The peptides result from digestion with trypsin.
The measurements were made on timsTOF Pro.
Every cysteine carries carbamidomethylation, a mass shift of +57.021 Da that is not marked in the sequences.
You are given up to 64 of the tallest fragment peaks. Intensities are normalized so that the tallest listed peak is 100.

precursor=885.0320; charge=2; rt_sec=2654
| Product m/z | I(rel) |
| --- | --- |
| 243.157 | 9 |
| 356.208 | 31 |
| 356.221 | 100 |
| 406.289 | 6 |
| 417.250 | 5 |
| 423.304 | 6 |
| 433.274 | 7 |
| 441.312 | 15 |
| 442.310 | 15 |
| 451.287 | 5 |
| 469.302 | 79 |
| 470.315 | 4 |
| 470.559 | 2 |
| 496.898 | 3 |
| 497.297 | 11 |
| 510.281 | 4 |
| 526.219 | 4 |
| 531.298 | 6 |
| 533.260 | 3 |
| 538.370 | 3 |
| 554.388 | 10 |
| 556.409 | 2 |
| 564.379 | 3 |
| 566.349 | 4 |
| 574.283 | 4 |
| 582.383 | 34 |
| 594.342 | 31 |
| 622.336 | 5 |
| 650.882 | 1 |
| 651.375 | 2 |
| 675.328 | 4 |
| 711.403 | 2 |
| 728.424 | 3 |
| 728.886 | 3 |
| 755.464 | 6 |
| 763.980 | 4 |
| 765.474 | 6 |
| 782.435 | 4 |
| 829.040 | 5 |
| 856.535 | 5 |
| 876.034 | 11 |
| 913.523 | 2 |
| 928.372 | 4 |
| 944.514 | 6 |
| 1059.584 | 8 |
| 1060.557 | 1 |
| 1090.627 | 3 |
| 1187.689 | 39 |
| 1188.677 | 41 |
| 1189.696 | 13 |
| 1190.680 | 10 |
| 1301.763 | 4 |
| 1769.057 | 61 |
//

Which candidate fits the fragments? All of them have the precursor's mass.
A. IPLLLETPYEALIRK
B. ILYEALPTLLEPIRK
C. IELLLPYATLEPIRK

IELLLPYATLEPIRK, choice C.

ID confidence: confident, 99%
Fragment assignments:
ion	m/z
b3	356.22
b4-H2O	451.29
b4	469.30
a5	554.39
b5-H2O	564.38
b5	582.38
y10²⁺	594.34
y11²⁺	650.88
y6	755.46
y13²⁺	763.98
y7	856.54
prec-H2O²⁺	876.03
b8	913.52
y9	1090.63
y10	1187.69
prec	1769.06